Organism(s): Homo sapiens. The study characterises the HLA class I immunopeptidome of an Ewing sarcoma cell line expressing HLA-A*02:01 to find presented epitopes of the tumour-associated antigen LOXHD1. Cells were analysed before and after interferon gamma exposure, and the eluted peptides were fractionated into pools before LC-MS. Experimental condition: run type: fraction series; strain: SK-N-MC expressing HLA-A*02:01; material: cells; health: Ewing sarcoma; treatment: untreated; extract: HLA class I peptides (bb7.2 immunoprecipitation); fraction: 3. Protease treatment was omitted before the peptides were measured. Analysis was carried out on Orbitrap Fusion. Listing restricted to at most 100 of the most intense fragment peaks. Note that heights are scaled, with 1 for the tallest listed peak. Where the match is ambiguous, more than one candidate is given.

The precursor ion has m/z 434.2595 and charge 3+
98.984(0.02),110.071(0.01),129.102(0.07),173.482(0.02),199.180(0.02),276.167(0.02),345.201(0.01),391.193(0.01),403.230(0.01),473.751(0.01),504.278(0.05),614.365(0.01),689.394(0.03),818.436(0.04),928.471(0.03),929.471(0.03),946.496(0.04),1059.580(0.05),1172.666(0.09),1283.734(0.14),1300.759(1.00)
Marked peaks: 276.167 [y2 +RT], 391.193 [y3 +D], 504.278 [y4 +L], 689.394 [y6 +GK], 345.201 [y6++], 818.436 [y7 +E], 946.496 [y8 +Q], 473.751 [y8++], 1059.580 [y9 +I], 1172.666 [y10 +L], 614.365 [y5-H2O], 929.471 [y8-NH3], 1300.759 [precursor]
Rank 1: KLIQEGKLDRT - high
Elemental formula: C56H101N17O18 | Calculated mass: 1299.7510 Da | Mass error: +4.3 ppm | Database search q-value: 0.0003 | From protein: NADH dehydrogenase [ubiquinone] 1 beta subcomplex subunit 4 (NDUFB4, O95168) | Protein positions: 114-124